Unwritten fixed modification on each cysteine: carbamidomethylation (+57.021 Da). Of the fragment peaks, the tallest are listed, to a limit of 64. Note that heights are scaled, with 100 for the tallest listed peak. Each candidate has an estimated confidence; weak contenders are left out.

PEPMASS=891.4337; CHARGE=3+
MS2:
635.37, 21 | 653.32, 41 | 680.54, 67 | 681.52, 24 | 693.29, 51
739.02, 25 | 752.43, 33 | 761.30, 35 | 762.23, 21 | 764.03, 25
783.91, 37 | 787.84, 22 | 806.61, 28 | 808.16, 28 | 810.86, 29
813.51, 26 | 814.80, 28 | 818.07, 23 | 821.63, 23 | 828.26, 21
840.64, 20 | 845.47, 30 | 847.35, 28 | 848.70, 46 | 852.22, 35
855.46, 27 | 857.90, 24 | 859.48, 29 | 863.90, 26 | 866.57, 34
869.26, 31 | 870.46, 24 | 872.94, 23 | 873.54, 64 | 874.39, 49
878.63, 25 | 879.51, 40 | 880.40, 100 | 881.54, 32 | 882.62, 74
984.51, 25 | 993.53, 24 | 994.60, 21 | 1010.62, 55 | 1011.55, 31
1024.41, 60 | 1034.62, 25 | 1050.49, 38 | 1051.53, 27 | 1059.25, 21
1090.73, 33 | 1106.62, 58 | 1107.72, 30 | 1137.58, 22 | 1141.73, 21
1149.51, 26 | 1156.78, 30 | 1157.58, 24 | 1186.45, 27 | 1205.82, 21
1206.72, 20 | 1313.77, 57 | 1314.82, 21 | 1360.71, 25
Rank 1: EQLFSTYSDNQPGVLIQVYEGER
Estimated probability: 0.45
Alternative assignments: EQIFSTYSDNQPGVLIQVYEGER - 0.45
These differ only by I and L, which have the same mass.
Measured neutral mass: 2671.279 Da
Fragment ions for the leading candidate: [(653.32, "y5"), (680.54, "y12^2+"), (752.43, "y6"), (783.91, "b14^2+"), (840.64, "b15^2+"), (880.40, "y7"), (881.54, "y7 isotope"), (993.53, "y8"), (1010.62, "b18^2+"), (1034.62, "y18^2+"), (1106.62, "y9"), (1107.72, "y9 isotope"), (1156.78, "b20^2+"), (1205.82, "y10"), (1206.72, "y10 isotope")]

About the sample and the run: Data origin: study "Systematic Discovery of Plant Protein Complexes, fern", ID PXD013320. Species of origin: Ceratopteris richardii. The sample: run type: fraction series; material: frond extract; extract: native extract, size exclusion chromatography. The enzyme used for digestion was trypsin. The peptides were measured on Orbitrap Fusion. The fragment scans are low resolution (about ±0.5 m/z).